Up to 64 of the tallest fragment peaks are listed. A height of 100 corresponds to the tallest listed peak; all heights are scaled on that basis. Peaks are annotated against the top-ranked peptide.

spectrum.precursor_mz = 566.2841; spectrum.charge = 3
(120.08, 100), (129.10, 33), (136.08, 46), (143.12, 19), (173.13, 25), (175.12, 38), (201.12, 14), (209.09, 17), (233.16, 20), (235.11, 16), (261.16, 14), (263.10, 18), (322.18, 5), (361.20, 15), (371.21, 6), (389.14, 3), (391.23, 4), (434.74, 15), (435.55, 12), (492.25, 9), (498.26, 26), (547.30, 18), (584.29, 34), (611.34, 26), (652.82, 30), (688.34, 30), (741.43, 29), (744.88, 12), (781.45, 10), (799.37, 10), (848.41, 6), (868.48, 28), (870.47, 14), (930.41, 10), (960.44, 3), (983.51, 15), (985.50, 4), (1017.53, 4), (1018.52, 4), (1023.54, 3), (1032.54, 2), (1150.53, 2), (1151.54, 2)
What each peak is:
ion	m/z
Imm-Y	136.08
y1	175.12
b2	209.09
b3	322.18
y4	547.30
y8(2+)	584.29
y9(2+)	652.82
y10(2+)	688.34
y11(2+)	744.88
y6	848.41
b9	1150.53
b9 iso1	1151.54
Best match: (-17.03)-QPIAHYRWDLMQR (secure, 99%)
Formula: C77H113N23O19S
Calculated monoisotopic mass: 1695.8304 Da
Mass error: +0.1 ppm
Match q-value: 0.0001
Protein match: Protein BEX1 (Bex1, Q9R224)
Protein's organism: Mus musculus
Measured neutral mass: 1695.830 Da
Order not fixed by the main ion series: Q1-P2, Y6-R7, W8-D9, L10-Q12

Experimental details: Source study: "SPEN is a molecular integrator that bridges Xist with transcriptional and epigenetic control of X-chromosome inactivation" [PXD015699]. Species: Mus musculus. Digestion enzyme: trypsin. Instrument: Q Exactive HF-X (fragmentation by HCD).